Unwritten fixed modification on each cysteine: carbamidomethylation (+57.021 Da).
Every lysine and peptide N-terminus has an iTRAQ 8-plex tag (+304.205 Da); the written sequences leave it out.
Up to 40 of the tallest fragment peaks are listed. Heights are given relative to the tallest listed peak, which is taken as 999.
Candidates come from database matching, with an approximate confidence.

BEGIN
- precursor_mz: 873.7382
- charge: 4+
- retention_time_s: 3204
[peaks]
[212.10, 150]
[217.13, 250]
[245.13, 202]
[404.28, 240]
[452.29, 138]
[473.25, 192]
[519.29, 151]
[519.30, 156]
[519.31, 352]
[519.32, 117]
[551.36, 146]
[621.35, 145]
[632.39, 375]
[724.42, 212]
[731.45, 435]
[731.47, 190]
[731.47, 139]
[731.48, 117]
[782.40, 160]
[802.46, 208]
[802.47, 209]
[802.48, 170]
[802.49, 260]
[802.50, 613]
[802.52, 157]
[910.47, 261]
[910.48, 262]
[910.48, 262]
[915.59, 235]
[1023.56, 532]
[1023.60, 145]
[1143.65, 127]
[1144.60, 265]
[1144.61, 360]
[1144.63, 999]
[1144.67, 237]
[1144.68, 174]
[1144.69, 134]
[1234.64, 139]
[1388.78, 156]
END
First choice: FVCAQLPNPVLESISVIDTPGILSGEK
Assignment confidence: 0.90
PTMs: only the fixed ones; Molecular formula: C143[13C]14H259N37[15N]2O47S; Calculated monoisotopic mass: 3490.9207 Da; Mass error: +0.9 ppm; Intensity explained: 16%; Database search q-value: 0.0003; Measured neutral mass: 3490.924 Da
Peak labels: {"b1": 452.29, "b2": 551.36, "y4": 724.42, "b4": 782.40, "b5": 910.48, "b6": 1023.56, "b8": 1234.64}

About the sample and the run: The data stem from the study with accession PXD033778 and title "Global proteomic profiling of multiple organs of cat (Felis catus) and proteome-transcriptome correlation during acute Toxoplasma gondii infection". The sample comes from Felis catus. Recorded for this sample: time: 7 days post-infection. Digested with trypsin. The measurements were made on TripleTOF 5600.